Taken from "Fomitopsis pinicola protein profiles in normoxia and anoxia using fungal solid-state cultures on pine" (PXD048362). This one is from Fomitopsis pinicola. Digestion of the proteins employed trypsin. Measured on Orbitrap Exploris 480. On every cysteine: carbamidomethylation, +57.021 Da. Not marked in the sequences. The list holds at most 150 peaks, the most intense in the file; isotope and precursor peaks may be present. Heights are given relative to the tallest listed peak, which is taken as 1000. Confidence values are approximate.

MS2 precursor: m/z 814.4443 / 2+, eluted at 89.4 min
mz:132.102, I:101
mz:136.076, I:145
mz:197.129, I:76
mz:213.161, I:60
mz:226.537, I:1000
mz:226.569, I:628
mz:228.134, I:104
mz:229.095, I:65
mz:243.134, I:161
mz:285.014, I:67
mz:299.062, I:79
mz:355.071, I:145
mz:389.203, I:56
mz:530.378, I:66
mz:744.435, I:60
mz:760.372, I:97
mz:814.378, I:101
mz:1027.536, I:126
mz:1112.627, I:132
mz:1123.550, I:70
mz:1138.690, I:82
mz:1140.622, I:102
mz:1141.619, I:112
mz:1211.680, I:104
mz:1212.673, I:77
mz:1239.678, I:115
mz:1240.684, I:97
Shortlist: {"NNFDLRPGLIVQEL": "good, 90%"}
Mods: none
Elemental formula: C73H118N20O22
Share of listed intensity explained: 33%
Backbone bonds with an ion: 6 of 13
Source protein: S-adenosylmethionine synthase (FOMPIDRAFT_1025924, S8DPI6)
Specificity: one end was not made by the enzyme
Fragment assignments:
m/z 132.102: y1 +L
m/z 389.203: y3 +QE
m/z 229.095: b2 +NN
m/z 760.372: b6
m/z 1027.536: b9 +PGL
m/z 1140.622: b10 +I
m/z 1239.678: b11 +V
m/z 243.134: y2-H2O
m/z 1112.627: a10
m/z 1211.680: a11
m/z 1141.619: b10 iso1
m/z 1212.673: a11 iso1
m/z 1240.684: b11 iso1